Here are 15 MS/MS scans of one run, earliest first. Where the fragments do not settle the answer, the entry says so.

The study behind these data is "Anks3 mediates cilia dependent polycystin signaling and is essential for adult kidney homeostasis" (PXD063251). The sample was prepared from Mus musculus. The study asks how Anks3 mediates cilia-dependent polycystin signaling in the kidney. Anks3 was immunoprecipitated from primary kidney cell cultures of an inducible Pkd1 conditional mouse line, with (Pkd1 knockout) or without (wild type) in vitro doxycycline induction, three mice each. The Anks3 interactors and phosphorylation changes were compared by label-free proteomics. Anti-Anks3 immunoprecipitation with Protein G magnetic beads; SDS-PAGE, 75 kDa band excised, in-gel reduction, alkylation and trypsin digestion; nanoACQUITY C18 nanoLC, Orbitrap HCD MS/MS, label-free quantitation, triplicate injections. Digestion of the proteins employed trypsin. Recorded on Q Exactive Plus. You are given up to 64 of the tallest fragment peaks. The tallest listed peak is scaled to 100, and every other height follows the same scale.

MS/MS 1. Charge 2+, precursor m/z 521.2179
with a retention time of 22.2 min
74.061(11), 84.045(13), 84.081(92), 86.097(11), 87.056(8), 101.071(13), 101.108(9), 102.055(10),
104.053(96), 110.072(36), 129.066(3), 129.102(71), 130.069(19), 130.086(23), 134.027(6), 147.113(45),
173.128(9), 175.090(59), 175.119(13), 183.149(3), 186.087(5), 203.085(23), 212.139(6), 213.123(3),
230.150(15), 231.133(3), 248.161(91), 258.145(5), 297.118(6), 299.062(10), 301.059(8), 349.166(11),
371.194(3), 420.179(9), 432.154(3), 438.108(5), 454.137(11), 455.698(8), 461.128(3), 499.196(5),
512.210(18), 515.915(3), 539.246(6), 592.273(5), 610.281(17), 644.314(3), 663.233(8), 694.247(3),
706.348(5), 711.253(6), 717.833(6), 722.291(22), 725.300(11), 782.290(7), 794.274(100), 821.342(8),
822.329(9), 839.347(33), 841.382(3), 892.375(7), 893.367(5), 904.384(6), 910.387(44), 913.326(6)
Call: unassigned

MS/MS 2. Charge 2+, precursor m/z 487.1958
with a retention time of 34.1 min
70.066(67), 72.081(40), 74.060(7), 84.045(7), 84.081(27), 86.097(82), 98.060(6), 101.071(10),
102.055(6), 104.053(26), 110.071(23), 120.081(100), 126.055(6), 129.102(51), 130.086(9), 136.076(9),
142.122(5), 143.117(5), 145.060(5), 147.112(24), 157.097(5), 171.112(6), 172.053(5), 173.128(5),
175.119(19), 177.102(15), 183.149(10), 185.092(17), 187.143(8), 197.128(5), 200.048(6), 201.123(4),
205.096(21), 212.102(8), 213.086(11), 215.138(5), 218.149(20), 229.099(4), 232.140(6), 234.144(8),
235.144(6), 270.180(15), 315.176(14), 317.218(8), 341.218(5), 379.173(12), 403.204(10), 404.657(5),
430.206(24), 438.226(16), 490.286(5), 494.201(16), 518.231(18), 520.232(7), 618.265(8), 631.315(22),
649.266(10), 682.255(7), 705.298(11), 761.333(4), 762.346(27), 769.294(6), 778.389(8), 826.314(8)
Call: FGSGMN(deam)M(ox)GR
Confidence: 90%
Molecular formula: C38H60N12O14S2
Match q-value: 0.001
Fragment annotation:
mz,ion
175.119,y1
232.140,y2
379.173,y3
494.201,y4
682.255,y6
769.294,y7
826.314,y8
205.096,b2
315.176,y3-CH4SO
618.265,y6-CH4SO
705.298,y7-CH4SO
404.657,y8-H2O^2
177.102,a2
104.053,Imm-M
120.081,Imm-F

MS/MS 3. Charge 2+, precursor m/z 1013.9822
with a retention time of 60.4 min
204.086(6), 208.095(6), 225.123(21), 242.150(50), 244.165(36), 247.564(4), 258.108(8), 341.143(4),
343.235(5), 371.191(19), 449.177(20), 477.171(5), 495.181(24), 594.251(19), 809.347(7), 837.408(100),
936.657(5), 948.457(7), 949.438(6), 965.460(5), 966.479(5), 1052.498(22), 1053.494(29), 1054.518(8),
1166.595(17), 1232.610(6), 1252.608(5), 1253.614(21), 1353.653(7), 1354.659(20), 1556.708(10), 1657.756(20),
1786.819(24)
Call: LQETSDTSLSQPQN(-nh3)GDVPK
Confidence: 50%
Competing matches: LQETSDTSLSQPQ(-nh3)NGDVPK (confidence 25%)
Fragment annotation, assuming the first:
mz,ion
244.165,y2
343.235,y3
837.408,y8
965.460,y9
1052.498,y10
1252.608,y12
1353.653,y13
242.150,b2
371.191,b3
225.123,b2-NH3
258.108,int. QE
495.181,int. PQN(-nh3)GD
594.251,int. PQN(-nh3)GDV
1053.494,y10 M+1

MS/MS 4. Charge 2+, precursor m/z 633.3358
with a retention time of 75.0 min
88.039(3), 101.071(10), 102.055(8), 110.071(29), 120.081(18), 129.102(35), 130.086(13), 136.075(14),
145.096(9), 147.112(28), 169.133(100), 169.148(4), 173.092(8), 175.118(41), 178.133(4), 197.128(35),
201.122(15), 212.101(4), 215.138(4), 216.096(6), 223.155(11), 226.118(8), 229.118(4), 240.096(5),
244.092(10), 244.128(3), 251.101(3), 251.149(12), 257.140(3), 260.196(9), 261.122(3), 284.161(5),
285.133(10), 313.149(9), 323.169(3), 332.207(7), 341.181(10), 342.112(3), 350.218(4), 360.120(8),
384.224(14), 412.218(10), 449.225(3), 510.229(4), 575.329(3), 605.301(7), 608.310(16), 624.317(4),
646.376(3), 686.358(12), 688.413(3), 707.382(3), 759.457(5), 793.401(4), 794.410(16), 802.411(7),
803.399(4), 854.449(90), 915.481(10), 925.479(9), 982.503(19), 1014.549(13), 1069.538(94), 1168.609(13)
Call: PVSGAPAPWVER
Confidence: 99%
Molecular formula: C58H88N16O16
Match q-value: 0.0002
Fragment annotation:
mz,ion
175.118,y1
686.358,y5
854.449,y7
925.479,y8
982.503,y9
1069.538,y10
1168.609,y11
197.128,b2
284.161,b3
341.181,b4
412.218,b5
323.169,b4-H2O
169.133,a2
384.224,a5
201.122,int. VE-CO
216.096,int. SGA
226.118,int. GAP
229.118,int. VE
244.128,int. VSG
313.149,int. SGAP
102.055,Imm-E

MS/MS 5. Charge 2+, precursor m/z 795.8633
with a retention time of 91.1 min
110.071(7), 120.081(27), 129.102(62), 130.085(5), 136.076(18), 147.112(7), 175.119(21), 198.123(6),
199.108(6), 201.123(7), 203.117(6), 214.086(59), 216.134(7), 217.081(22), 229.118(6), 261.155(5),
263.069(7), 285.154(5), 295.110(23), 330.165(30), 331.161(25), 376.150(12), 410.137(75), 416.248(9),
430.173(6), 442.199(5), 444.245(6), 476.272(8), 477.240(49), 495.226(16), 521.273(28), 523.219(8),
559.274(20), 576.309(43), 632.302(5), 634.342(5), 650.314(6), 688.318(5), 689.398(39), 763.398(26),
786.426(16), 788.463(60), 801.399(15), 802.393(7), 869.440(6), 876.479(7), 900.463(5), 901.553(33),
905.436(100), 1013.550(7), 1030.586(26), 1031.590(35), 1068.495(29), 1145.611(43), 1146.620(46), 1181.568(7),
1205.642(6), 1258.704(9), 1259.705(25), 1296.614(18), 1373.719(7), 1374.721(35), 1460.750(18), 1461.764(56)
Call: FM(ox)DLYPC(pam)SASELK
Confidence: 75%
Fragment annotation:
mz,ion
147.112,y1
476.272,y4
634.342,y6
905.436,y8
1068.495,y9
1181.568,y10
1296.614,y11
295.110,b2
410.137,b3
523.219,b4
129.102,y1-H2O
130.085,y1-NH3
495.226,a4
330.165,int. SEL
376.150,int. M(ox)DL
430.173,int. PC(pam)SA
120.081,Imm-F
136.076,Imm-Y

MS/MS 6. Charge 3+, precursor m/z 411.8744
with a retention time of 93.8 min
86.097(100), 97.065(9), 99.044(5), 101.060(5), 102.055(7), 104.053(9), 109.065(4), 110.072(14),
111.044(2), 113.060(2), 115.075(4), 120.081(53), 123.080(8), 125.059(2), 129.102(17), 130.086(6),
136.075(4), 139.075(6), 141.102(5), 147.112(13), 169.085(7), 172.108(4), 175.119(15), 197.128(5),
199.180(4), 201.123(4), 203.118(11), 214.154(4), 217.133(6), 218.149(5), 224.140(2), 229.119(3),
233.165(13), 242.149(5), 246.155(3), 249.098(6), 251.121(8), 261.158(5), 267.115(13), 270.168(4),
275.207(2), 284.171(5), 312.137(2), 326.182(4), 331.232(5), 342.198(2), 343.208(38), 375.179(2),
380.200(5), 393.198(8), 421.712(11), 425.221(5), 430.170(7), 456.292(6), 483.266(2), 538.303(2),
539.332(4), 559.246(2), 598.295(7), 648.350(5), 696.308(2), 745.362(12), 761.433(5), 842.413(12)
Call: LFMPFDQAHK
Confidence: 99%
Molecular formula: C58H84N14O14S
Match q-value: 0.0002
Fragment annotation:
mz,ion
147.112,y1
284.171,y2
483.266,y4
598.295,y5
745.362,y6
842.413,y7
421.712,y7^2
261.158,b2
129.102,y1-H2O
130.086,y1-NH3
233.165,a2
559.246,int. PFDQA
696.308,int. PFDQAH
86.097,Imm-L/I
104.053,Imm-M
110.072,Imm-H
120.081,Imm-F

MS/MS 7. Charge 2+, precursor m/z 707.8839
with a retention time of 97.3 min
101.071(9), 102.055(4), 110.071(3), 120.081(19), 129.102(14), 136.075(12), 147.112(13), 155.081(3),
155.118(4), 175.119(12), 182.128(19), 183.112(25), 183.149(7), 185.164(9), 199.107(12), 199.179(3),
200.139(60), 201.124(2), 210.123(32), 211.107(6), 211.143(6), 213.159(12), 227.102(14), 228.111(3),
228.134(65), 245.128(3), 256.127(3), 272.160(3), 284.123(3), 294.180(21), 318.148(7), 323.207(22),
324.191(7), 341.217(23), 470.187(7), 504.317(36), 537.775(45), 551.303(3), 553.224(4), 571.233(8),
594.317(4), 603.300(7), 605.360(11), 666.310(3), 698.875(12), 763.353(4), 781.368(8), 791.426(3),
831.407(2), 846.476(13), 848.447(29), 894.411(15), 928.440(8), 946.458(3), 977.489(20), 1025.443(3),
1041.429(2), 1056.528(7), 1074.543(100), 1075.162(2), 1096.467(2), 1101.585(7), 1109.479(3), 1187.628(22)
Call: QVLPEGGETPIFK
Confidence: 99%
Molecular formula: C65H103N15O20
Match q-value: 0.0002
Fragment annotation:
mz,ion
147.112,y1
294.180,y2
504.317,y4
605.360,y5
791.426,y7
848.447,y8
977.489,y9
1074.543,y10
537.775,y10^2
1187.628,y11
594.317,y11^2
228.134,b2
341.217,b3
129.102,y1-H2O
1056.528,y10-H2O
210.123,b2-H2O
211.107,b2-NH3
323.207,b3-H2O
324.191,b3-NH3
894.411,b9-NH3
101.071,a1
200.139,a2
698.875,p-H2O^2
183.149,int. LP-CO
185.164,int. VL-CO
199.107,int. TP
211.143,int. LP
213.159,int. VL
227.102,int. PE
284.123,int. PEG
470.187,int. PEGGE
571.233,int. PEGGET
102.055,Imm-E
120.081,Imm-F

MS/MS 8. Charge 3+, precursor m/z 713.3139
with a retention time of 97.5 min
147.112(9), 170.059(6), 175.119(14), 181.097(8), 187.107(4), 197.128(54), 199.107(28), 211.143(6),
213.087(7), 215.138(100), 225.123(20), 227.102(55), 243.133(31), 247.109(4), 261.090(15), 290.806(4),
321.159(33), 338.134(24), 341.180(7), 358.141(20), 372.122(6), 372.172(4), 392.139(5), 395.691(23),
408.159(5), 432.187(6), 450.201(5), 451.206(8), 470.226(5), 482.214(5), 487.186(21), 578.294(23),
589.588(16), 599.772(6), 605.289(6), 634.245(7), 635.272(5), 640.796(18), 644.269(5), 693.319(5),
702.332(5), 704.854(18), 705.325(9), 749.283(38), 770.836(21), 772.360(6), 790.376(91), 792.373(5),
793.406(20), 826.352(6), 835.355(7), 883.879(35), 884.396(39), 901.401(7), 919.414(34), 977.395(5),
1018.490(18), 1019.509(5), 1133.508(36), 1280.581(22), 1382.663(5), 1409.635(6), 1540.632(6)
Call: ELEPEMEFDVEPDKEC(pam)K
Confidence: 90%
Molecular formula: C91H140N20O35S2
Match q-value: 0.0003
Fragment annotation:
mz,ion
147.112,y1
321.159,y2
450.201,y3
578.294,y4
693.319,y5
790.376,y6
395.691,y6^2
919.414,y7
1018.490,y8
1133.508,y9
1280.581,y10
640.796,y10^2
1409.635,y11
705.325,y11^2
770.836,y12^2
835.355,y13^2
883.879,y14^2
589.588,y14^3
243.133,b2
372.172,b3
432.187,y3-H2O
772.360,y6-H2O
901.401,y7-H2O
451.206,y7-H2O^2
826.352,y13-H2O^2
225.123,b2-H2O
215.138,a2
199.107,int. EP-CO
213.087,int. PD
227.102,int. EP
261.090,int. EM
341.180,int. PDK
358.141,int. PEM
408.159,int. MEF
470.226,int. EPDK
487.186,int. EPEM
644.269,int. PDKEC(pam)
749.283,int. PEMEFD

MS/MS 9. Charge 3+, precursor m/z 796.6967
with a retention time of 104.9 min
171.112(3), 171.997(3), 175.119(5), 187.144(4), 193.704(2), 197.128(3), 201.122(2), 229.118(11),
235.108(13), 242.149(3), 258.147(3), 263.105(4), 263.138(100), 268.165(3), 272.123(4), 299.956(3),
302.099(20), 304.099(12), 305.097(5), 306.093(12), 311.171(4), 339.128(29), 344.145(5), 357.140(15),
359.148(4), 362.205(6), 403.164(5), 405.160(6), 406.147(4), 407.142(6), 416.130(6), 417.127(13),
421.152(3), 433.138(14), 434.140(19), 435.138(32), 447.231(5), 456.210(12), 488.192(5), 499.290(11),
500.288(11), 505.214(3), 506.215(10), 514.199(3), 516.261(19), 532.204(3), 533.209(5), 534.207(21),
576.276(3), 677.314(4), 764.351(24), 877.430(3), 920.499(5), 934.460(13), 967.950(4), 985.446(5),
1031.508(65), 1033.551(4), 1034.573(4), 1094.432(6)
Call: DFSDEDQSVAYVPGISTEGNTR selected as M+1
Confidence: 90%
Molecular formula: C100H151N27O41
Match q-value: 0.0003
Fragment annotation:
mz,ion
175.119,y1
447.231,y4
576.276,y5
677.314,y6
764.351,y7
877.430,y8
934.460,y9
1031.508,y10
516.261,y10^2
263.105,b2
1094.432,b10
235.108,a2
258.147,int. SVA
268.165,int. PGI

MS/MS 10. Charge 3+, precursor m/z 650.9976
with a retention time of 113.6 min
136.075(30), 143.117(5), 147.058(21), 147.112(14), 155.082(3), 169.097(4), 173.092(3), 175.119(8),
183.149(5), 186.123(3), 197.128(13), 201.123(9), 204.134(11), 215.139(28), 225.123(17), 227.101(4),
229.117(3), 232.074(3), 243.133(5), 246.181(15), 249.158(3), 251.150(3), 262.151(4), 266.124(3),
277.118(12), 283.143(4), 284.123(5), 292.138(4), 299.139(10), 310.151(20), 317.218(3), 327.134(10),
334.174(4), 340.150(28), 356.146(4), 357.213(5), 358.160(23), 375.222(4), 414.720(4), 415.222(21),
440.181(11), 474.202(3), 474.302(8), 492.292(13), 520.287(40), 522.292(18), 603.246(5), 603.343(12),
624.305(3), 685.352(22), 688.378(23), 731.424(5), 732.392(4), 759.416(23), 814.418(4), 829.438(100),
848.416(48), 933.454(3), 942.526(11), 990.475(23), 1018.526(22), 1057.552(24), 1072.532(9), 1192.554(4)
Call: ATHPIPAAC(pam)GIYYFEVK
Confidence: 75%
Fragment annotation:
mz,ion
147.112,y1
246.181,y2
375.222,y3
522.292,y4
685.352,y5
848.416,y6
1018.526,y8
1192.554,y9
173.092,b2
310.151,b3
520.287,b5
688.378,b7
759.416,b8
933.454,b9
990.475,b10
357.213,y3-H2O
334.174,y5-H2O^2
155.082,b2-H2O
292.138,b3-H2O
492.292,a5
169.097,int. PA
201.123,int. EV-CO
229.117,int. EV
232.074,int. C(pam)G
277.118,int. FE
299.139,int. YY-CO
327.134,int. YY
440.181,int. YFE
474.202,int. YYF
603.246,int. YYFE
136.075,Imm-Y

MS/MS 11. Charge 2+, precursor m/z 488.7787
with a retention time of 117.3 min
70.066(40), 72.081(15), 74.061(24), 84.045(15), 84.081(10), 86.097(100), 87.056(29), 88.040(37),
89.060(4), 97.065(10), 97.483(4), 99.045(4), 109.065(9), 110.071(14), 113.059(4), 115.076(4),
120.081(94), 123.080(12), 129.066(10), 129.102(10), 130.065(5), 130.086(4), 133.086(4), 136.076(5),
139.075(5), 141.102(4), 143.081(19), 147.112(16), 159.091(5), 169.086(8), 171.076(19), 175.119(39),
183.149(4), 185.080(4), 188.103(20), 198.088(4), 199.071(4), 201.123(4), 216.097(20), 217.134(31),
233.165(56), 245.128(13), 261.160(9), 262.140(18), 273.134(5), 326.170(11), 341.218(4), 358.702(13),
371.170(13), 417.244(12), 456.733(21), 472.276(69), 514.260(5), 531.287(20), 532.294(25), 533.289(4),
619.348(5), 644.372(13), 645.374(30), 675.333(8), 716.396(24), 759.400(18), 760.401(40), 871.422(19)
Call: FLPFPIDK
Confidence: 98%
Molecular formula: C50H73N9O11
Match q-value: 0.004
Fragment annotation:
mz,ion
147.112,y1
262.140,y2
472.276,y4
619.348,y5
716.396,y6
358.702,y6^2
261.160,b2
129.102,y1-H2O
130.086,y1-NH3
233.165,a2
326.170,int. PID
70.066,Imm-P
84.081,Imm-K-NH3
86.097,Imm-L/I
88.040,Imm-D
120.081,Imm-F

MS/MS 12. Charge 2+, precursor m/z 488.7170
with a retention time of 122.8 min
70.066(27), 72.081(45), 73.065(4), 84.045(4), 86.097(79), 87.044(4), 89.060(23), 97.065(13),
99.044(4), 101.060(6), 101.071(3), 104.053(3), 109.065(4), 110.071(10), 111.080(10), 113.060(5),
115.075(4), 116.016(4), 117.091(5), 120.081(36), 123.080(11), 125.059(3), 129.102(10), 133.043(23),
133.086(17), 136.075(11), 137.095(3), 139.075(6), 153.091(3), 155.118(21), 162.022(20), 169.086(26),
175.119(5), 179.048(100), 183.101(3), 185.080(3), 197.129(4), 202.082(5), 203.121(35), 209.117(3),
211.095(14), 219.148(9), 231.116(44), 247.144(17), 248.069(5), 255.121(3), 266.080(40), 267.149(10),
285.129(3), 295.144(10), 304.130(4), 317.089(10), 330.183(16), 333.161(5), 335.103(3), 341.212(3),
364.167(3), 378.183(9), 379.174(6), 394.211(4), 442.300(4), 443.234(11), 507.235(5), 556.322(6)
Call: VMVFFSSC(cam)
Confidence: 90%
Molecular formula: C44H65N9O12S2
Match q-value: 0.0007
Fragment annotation:
mz,ion
179.048,y1
266.080,y2
231.116,b2
330.183,b3
248.069,y2-H2O
335.103,y3-H2O
203.121,a2
378.183,int. MVF
394.211,int. VFF
72.081,Imm-V
104.053,Imm-M
120.081,Imm-F
133.043,Imm-C(cam)

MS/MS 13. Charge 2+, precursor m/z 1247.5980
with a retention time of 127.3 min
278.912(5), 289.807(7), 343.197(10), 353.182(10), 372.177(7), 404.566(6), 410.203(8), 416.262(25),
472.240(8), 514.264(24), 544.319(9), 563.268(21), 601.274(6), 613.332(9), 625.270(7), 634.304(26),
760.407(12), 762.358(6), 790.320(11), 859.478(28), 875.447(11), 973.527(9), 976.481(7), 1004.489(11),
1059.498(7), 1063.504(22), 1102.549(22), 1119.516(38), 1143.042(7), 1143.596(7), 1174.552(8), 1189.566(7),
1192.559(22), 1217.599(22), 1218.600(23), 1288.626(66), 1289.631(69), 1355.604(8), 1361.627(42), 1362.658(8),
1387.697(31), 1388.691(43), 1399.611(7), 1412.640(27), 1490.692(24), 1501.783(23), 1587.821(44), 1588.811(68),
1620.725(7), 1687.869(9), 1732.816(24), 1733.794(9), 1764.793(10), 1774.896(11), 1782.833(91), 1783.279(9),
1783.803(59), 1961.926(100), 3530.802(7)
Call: not identified

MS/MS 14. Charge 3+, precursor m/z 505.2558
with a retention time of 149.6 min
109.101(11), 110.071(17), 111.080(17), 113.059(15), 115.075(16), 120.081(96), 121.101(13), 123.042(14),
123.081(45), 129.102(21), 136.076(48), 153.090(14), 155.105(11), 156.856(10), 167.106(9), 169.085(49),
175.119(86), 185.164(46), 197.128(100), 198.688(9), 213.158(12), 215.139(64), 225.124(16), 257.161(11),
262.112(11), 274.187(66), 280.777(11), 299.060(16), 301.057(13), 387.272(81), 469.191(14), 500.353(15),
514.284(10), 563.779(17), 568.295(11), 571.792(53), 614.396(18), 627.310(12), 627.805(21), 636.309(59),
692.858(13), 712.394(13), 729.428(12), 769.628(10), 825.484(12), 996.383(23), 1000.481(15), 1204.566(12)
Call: ELEDYIDNLLVR with a sodium ion in place of a proton (+21.982 Da); the site is not settled
Confidence: 90%
Fragment annotation:
mz,ion
175.119,y1
274.187,y2
387.272,y3
500.353,y4
614.396,y5
729.428,y6
571.792,y9^2
636.309,y10^2
692.858,y11^2
257.161,y2-NH3
712.394,y6-NH3
825.484,y7-NH3
627.310,y10-H2O^2
627.805,y10-NH3^2
225.124,b2-H2O
996.383,b8-H2O
215.139,a2
185.164,int. LV-CO
213.158,int. LV
136.076,Imm-Y

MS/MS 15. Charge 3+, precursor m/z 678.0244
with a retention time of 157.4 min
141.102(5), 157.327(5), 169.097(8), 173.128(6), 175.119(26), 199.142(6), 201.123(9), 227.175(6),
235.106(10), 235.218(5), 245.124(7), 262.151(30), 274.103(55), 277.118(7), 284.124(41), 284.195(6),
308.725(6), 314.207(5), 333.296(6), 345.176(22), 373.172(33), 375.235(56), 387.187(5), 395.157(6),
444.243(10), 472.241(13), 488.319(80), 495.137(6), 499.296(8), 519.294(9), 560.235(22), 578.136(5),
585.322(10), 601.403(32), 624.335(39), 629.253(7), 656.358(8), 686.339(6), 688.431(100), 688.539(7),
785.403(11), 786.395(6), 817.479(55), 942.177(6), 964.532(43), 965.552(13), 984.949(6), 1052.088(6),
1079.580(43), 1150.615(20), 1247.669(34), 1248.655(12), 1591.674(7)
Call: TGDVVLAEPADFESLLLSR
Confidence: 99%
Molecular formula: C90H146N22O31
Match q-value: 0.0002
Fragment annotation:
mz,ion
175.119,y1
262.151,y2
375.235,y3
488.319,y4
601.403,y5
688.431,y6
817.479,y7
1079.580,y9
1150.615,y10
1247.669,y11
624.335,y11^2
274.103,b3
373.172,b4
472.241,b5
585.322,b6
656.358,b7
785.403,b8
245.124,y2-NH3
345.176,a4
444.243,a5
141.102,int. PA-CO
169.097,int. PA
173.128,int. SL-CO
201.123,int. SL
227.175,int. LL
277.118,int. FE
284.124,int. PAD
284.195,int. VLA
314.207,int. SLL
560.235,int. PADFE